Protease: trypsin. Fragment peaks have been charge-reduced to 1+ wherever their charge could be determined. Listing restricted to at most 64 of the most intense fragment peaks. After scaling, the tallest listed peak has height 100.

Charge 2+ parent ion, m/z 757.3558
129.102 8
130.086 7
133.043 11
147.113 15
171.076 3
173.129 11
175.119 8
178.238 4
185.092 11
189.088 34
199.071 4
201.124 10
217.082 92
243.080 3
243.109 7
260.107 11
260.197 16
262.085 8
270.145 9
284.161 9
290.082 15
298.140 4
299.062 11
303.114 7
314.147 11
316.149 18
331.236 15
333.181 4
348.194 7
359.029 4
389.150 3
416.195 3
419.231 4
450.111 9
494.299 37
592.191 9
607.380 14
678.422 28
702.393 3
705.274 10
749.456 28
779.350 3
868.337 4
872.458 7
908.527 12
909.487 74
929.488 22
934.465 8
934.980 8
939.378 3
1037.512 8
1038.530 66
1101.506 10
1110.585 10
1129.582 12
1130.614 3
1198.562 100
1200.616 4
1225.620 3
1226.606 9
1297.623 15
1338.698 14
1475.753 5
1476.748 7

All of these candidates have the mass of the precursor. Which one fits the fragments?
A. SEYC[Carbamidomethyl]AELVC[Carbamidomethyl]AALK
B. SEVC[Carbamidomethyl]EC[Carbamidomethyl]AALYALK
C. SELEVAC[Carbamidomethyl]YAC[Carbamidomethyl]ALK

B fits best.

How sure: 99%
Peak labels: {"y10": 1198.56, "b2": 217.08, "y8": 909.49, "y9": 1038.53, "y4": 494.30, "a2": 189.09, "y6": 678.42, "y7": 749.46, "b3": 316.15, "y2": 260.20, "int(C[Carbamidomethyl]E)": 290.08, "y3": 331.24, "y11": 1297.62, "y1": 147.11, "y5": 607.38, "immonium C(cam)": 133.04, "int(VC[Carbamidomethyl])": 260.11, "int(C[Carbamidomethyl]EC[Carbamidomethyl])": 450.11, "int(C[Carbamidomethyl]E-CO)": 262.09, "y1-H2O": 129.10, "int(C[Carbamidomethyl]AA)": 303.11, "y1-NH3": 130.09, "int(ALY)": 348.19, "b2-H2O": 199.07, "b3-H2O": 298.14, "int(AALY)": 419.23, "int(C[Carbamidomethyl]AAL)": 416.20, "int(EVC[Carbamidomethyl])": 389.15}